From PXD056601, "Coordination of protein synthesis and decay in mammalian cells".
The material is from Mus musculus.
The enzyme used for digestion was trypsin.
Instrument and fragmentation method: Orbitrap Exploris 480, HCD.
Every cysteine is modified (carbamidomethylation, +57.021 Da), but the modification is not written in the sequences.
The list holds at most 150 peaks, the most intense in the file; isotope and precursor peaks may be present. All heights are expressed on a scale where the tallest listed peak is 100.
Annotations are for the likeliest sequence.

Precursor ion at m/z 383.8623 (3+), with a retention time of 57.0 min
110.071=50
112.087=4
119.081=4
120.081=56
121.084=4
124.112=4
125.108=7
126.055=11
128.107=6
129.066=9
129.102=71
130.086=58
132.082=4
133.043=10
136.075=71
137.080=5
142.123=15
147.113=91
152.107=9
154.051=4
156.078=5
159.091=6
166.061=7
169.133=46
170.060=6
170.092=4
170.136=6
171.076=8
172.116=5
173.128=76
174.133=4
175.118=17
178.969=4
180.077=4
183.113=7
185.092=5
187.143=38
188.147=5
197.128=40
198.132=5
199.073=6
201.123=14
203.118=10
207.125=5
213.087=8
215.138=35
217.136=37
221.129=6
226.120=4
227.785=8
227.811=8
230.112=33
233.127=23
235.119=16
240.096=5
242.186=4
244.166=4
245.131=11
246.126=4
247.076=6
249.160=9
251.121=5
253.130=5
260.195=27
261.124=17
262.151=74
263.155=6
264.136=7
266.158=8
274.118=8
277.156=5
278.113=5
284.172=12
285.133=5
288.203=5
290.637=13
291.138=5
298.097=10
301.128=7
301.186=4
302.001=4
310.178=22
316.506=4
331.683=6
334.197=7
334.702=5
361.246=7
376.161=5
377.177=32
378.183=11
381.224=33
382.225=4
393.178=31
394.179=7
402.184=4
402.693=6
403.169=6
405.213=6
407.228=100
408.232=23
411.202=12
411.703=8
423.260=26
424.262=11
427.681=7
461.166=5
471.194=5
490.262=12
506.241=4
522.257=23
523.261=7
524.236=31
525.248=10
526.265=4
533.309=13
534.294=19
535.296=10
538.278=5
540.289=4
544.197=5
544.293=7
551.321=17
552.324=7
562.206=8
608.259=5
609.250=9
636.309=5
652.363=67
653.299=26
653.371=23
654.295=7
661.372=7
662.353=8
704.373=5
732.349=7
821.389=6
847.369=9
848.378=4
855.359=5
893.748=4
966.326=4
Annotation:
147.113	y(1)
260.195	y(2)
361.246	y(3)
661.372	y(5)
821.389	y(6)
411.202	y(6)^2+
129.102	y(1)-H2O
130.086	y(1)-NH3
242.186	y(2)-H2O
402.693	y(6)-NH3^2+
199.073	b(2)-NH3
471.194	b(4)-H2O
608.259	b(5)-H2O
609.250	b(5)-NH3
301.186	a(3)
110.071	immonium H
133.043	immonium C(cam)
136.075	immonium Y
137.080	immonium Y 13C
411.703	y(6)^2+ 13C
Sequence: QSLCHYTLK (95%)
Modifications: only the fixed ones
Theoretical neutral mass: 1148.5648 Da
Precursor error: +0.2 ppm
Bond coverage: 5 of 8
Protein: Protein O-glucosyltransferase 2 (Poglut2, Q9JHP7)